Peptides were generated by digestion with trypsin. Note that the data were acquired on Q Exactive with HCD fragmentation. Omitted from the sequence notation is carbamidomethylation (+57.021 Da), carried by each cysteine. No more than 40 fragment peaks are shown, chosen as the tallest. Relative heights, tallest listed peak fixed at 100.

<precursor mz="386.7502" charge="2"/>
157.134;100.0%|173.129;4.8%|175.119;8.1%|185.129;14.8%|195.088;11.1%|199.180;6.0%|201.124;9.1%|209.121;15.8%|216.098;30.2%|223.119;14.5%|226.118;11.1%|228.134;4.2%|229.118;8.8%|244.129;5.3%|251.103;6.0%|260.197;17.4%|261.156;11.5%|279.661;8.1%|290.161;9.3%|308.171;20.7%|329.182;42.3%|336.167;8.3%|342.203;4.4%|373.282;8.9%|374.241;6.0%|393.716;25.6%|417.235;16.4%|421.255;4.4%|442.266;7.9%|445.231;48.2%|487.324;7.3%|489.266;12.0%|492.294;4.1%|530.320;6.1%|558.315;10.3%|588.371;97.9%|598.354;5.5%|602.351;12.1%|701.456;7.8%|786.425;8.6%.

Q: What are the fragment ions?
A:
y2 +LK: 260.197
y3 +L: 373.282
y4 +N: 487.324
y5 +T: 588.371
y6 +I: 701.456
b2 +AI: 185.129
a2: 157.134
internal ITN: 329.182
internal ITNL: 442.266

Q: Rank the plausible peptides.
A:
1. AITNLLK (very strong, 99%)
Likely also present: HGIHIIDLNK, 3+, precursor 387.22. Ions: b2 195.088, y2 261.156, b3 308.171, y3 374.241, b4 445.231, y4 489.266, b5 558.315, y5 602.351, b7 786.425